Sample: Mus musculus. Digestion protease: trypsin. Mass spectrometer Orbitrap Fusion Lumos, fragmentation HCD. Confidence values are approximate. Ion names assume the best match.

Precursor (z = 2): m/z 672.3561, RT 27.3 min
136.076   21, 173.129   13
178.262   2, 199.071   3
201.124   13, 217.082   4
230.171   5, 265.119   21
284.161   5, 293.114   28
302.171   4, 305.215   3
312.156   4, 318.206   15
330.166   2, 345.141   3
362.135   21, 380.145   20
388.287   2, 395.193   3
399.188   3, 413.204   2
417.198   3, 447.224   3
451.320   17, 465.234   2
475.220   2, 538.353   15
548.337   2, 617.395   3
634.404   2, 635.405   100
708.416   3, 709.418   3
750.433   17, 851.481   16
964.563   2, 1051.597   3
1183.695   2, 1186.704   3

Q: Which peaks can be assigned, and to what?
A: 451.320 is y1 +K[TMTpro], 538.353 is y2 +S, 635.405 is y3 +P, 750.433 is y4 +D, 851.481 is y5 +T, 964.563 is y6 +L, 1051.597 is y7 +S, 293.114 is b2 +YE, 380.145 is b3 +S, 617.395 is y3-H2O, 362.135 is b3-H2O, 475.220 is b4-H2O, 265.119 is a2, 173.129 is int SL-CO, 199.071 is int ES-H2O, 201.124 is int SL, 217.082 is int ES, 284.161 is int SLT-H2O, 302.171 is int SLT, 312.156 is int ESL-H2O, 330.166 is int ESL, 417.198 is int SLTD, 136.076 is immonium Y, 305.215 is intact tag

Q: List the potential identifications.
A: YESLTDPSK[TMTpro] 99%

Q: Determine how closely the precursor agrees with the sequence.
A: The calculated m/z comes out at 672.3543, for an error of +2.6 ppm.

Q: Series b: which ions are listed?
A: b2 and b3.

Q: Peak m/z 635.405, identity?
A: Peak at m/z 635.405, assigned y3: the last 3 residues (PSK), charge 1+.